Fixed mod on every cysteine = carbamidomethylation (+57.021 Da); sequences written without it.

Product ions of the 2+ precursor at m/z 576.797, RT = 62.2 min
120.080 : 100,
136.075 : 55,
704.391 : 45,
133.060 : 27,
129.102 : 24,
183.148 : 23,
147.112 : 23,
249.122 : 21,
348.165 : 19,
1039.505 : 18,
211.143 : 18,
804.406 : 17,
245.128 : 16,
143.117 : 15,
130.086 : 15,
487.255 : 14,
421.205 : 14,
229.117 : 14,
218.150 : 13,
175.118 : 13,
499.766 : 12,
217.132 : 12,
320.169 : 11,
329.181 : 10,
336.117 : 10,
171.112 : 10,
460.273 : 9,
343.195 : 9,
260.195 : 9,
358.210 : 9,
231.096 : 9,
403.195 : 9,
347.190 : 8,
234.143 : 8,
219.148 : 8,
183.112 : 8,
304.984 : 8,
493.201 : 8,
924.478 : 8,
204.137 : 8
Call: LN[+0.9840]GYPFLEAK
Conf.: confident, 99%
Modifications: deamidation on N2 | Elemental formula: C55H81N11O16 | Observed mass: 1151.579 Da
Annotation:
120.080 → imm(F)
129.102 → y1-H2O+
130.086 → y1-NH3+
136.075 → imm(Y)
147.112 → y1+
217.132 → int. PF-CO
218.150 → y2+
229.117 → b2+
245.128 → int. PF
329.181 → y3-H2O+
336.117 → int. N[+0.9840]GY
347.190 → y3+
358.210 → int. PFL
460.273 → y4+
487.255 → int. PFLE
704.391 → y6+
924.478 → y8+
1039.505 → y9+

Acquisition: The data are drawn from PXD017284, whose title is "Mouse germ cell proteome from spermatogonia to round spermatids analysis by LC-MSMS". The material is from Mus musculus. Recorded for this sample: material: male germ cells; fraction: fraction 1. Digestion protease: trypsin. The measurements used Q Exactive HF as the mass spectrometer and HCD for fragmentation.